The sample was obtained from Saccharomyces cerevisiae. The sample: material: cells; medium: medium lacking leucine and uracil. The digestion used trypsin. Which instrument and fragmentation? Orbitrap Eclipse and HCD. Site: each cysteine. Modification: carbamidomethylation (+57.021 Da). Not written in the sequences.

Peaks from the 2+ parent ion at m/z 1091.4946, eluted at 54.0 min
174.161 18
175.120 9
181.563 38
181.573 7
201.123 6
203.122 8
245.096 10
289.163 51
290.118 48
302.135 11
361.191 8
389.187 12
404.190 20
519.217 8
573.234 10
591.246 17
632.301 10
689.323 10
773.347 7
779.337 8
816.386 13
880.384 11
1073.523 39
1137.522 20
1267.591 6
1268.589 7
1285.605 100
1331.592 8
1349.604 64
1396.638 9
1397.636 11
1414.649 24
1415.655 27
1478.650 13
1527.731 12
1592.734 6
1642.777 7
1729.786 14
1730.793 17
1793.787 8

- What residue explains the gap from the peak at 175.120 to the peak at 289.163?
  Peak-to-peak difference 114.043; matches asparagine (N), residue mass 114.043.

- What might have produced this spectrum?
  - TGMVSDIEPDGTVTM[Oxidation]LDDNR, probability 99%

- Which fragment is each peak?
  {"175.120": "y(1)", "201.123": "internal TV", "289.163": "y(2)", "290.118": "b(3)", "302.135": "internal VSD", "361.191": "a(4)", "389.187": "b(4)", "404.190": "y(3)", "519.217": "y(4)", "573.234": "b(6)-H2O", "591.246": "b(6)", "632.301": "y(5)", "779.337": "y(6)", "816.386": "y(7)-CH4SO", "880.384": "y(7)", "1073.523": "y(10)-CH4SO", "1137.522": "y(10)", "1285.605": "y(12)-CH4SO", "1331.592": "y(12)-H2O", "1349.604": "y(12)", "1414.649": "y(13)-CH4SO", "1415.655": "y(13)-CH4SO 13C", "1478.650": "y(13)", "1527.731": "y(14)-CH4SO", "1729.786": "y(16)-CH4SO", "1730.793": "y(16)-CH4SO 13C", "1793.787": "y(16)"}